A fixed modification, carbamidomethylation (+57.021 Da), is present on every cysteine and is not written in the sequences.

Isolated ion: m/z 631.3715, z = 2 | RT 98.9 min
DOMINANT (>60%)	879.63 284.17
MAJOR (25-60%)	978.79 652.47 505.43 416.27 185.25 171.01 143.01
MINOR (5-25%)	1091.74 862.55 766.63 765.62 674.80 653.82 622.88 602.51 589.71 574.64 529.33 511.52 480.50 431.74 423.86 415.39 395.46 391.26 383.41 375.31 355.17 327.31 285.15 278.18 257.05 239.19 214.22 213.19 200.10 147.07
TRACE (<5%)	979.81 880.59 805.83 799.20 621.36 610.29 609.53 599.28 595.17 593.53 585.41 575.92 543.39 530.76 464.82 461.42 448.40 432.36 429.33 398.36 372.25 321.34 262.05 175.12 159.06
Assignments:
143.01: a2
147.07: y1
171.01: b2
278.18: y2
284.17: b3
383.41: b4
391.26: y3
448.40: y4
480.50: b5-NH3
505.43: y5
593.53: b6-NH3
652.47: y6
765.62: y7
766.63: y7 isotope
862.55: y8-NH3
879.63: y8
880.59: y8 isotope
978.79: y9
979.81: y9 isotope
1091.74: y10
Top candidate: GILVNIFGGIMK - firm, 99%
Explained intensity: 58%
Backbone bonds with an ion: 10 of 11
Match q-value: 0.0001
Stretches of unproven order: G1-I2

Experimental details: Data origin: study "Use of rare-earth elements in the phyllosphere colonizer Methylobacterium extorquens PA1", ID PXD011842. Taxonomy: Methylorubrum extorquens PA1. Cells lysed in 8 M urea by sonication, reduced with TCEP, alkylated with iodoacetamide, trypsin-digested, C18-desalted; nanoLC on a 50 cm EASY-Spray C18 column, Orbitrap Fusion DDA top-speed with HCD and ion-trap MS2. Experimental condition: strain: PA1; material: bacterial cells. Peptides were produced with trypsin as the protease. MS2 spectra: HCD, acquired on Orbitrap Fusion. MS2 resolution: low (0.5 m/z tolerance).